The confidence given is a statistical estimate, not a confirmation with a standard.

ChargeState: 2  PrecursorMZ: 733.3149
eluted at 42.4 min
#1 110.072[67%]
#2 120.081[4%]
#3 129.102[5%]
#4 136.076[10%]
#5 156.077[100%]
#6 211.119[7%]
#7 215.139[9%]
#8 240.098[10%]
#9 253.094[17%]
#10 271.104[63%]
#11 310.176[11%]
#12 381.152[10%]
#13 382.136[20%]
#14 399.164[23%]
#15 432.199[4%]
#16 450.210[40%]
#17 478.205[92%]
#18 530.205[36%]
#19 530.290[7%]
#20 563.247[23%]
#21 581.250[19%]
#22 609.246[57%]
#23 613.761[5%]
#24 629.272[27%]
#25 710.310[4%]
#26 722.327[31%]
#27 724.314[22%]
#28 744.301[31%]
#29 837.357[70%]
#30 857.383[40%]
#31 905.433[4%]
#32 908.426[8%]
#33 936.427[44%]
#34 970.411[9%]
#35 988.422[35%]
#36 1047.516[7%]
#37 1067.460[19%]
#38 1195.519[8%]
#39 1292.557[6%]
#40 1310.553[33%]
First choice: [Gln->pyro-Glu]-QQTHMLDVMQDH (prob. 99%)
Modified residues: cyclisation to pyroglutamate on the N-terminus; Calculated mass: 1464.6126 Da; Mass error: +1.8 ppm; Organism: Homo sapiens; Observed mass: 1464.615 Da
Labelled peaks: y1 +H 156.077, y2 +D 271.104, y3 +Q 399.164, y4 +M 530.205, y5 +V 629.272, y6 +D 744.301, y7 +L 857.383, y8 +M 988.422, y9++ +H 563.247, b2 +[Gln->pyro-Glu]-QQ 240.098, b4 +TH 478.205, b5 +M 609.246, b6 +L 722.327, b7 +D 837.357, b8 +V 936.427, b9 +M 1067.460, b10 +Q 1195.519, b11 +D 1310.553, y2-H2O 253.094, y3-H2O 381.152, y3-NH3 382.136, y8-H2O 970.411, a4 450.210, a5 581.250, a8 908.426, precursor-H2O++ 724.314, Imm-H 110.072

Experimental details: The sample derives from Homo sapiens. How were the ions fragmented? By HCD.